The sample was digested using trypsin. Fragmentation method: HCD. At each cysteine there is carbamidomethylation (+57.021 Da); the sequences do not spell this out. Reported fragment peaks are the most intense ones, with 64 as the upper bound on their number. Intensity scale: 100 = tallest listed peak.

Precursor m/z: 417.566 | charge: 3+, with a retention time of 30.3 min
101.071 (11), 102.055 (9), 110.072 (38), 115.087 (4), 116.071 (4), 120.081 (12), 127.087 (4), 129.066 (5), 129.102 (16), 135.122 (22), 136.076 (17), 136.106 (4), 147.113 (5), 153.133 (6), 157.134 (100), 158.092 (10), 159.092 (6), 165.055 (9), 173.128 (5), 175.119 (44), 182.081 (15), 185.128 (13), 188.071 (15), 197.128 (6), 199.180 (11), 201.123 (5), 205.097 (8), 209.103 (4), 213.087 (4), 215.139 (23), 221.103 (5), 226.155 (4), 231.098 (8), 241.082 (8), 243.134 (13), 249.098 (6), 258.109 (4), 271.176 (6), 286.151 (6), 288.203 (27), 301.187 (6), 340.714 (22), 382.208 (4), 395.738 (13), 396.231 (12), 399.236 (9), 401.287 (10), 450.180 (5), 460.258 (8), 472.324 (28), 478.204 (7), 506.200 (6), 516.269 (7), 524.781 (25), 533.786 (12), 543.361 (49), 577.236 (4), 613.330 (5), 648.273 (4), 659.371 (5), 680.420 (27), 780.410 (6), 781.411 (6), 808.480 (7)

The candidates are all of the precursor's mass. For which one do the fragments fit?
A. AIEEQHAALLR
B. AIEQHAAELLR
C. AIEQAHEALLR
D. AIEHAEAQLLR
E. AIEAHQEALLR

A - AIEEQHAALLR. Matched b and y fragment ions: 10 for A, 6 for B, 7 for C, 5 for D and 7 for E.

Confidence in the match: 99%
Peak identities: 101.071: imm. Q; 102.055: imm. E; 110.072: imm. H; 157.134: a(2); 158.092: y(1)-17; 175.119: y(1); 185.128: b(2); 209.103: internal HA; 215.139: internal IE-28; 243.134: internal IE; 258.109: internal EQ; 271.176: y(2)-17; 288.203: y(2); 340.714: y(6)(2+); 396.231: y(7)-17(2+); 401.287: y(3); 460.258: y(8)-18(2+); 472.324: y(4); 524.781: y(9)-18(2+); 533.786: y(9)(2+); 543.361: y(5); 680.420: y(6); 808.480: y(7)